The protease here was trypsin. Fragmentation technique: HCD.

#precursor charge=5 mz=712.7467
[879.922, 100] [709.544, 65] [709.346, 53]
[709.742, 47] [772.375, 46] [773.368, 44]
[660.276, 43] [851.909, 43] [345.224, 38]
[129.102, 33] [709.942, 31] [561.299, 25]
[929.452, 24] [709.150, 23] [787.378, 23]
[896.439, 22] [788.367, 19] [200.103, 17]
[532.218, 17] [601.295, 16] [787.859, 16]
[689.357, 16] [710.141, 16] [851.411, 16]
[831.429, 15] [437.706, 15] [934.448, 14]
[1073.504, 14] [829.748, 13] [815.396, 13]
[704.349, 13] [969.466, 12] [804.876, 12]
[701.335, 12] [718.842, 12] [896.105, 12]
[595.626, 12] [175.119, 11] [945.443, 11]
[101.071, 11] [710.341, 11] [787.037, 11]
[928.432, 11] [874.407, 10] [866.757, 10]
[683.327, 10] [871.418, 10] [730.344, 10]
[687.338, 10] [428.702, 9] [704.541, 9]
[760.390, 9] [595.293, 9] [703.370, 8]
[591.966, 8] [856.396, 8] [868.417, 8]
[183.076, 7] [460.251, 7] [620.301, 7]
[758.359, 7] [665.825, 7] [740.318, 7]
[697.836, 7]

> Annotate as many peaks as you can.
imm Q	101.071
y1+	175.119
int. AQ	200.103
y3+	345.224
b7-H2O++	428.702
b7++	437.706
y4+	460.251
b4+	532.218
y5+	561.299
b16+++	620.301
b5+	660.276
b11++	665.825
y6+	689.357
precursor-H2O^5	709.150
precursor-NH3^5	709.346
precursor-NH3^5 isotope	709.544
precursor-NH3^5 2nd isotope	709.742
precursor-NH3^5 3rd isotope	709.942
b12++	730.344
y7+	760.390
y14++	772.375
b6+	773.368
y22+++	787.037
y22+++ isotope	787.378
b13++	787.859
b13++ isotope	788.367
y23+++	829.748
y8+	831.429
y16++	851.411
b14++	851.909
b7-H2O+	856.396
y17-NH3++	871.418
b7+	874.407
y17++	879.922
y25+++	896.105
y25+++ isotope	896.439
y18++	929.452
b8+	945.443
b9+	1073.504

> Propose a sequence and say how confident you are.
ERMDQITAQKEEDKVGGTPSREQDAAQTDGLR
Probability correct: 99%

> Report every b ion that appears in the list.
b4, b5, b6, b7, b8, b9, b11, b12, b13, b14 and b16.

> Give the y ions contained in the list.
y1, y3, y4, y5, y6, y7, y8, y14, y16, y17, y18, y22, y23 and y25.

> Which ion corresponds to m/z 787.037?
The peak at m/z 787.037 is assigned to y22+++, which represents the last 22 residues (EEDKVGGTPSREQDAAQTDGLR), charge 3+.